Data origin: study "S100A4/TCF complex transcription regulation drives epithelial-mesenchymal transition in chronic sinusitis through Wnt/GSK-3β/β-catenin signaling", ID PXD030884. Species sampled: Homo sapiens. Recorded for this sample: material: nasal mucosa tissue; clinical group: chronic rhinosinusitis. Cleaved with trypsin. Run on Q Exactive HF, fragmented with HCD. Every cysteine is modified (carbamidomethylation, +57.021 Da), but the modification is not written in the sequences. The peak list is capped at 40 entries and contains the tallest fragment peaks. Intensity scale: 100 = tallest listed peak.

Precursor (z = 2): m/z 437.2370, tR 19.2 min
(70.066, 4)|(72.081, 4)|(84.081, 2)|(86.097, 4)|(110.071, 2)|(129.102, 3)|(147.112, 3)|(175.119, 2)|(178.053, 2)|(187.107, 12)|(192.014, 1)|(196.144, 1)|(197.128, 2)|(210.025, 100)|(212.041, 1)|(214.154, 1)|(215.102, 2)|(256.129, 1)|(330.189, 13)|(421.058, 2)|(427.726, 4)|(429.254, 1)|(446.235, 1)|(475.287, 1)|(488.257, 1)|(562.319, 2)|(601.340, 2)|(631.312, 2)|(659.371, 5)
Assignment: DVPSTVQK
Conf.: near certain
Runners-up: none in contention
Modified residues: none
Precursor error: -1.0 ppm
Cleavages seen: 4 of 7
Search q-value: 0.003
Protein's organism: Homo sapiens
Cleavage: one end was not made by the enzyme
Residues the ladder does not order: D1-V2, T5-Q7
Interpreted peaks:
- y6++, 330.189
- a2, 187.107
- y6, 659.371
- immonium V, 72.081
- immonium P, 70.066
- y1-H2O, 129.102
- y1, 147.112
- b2, 215.102
- y5, 562.319
- immonium K-NH3, 84.081
- y4, 475.287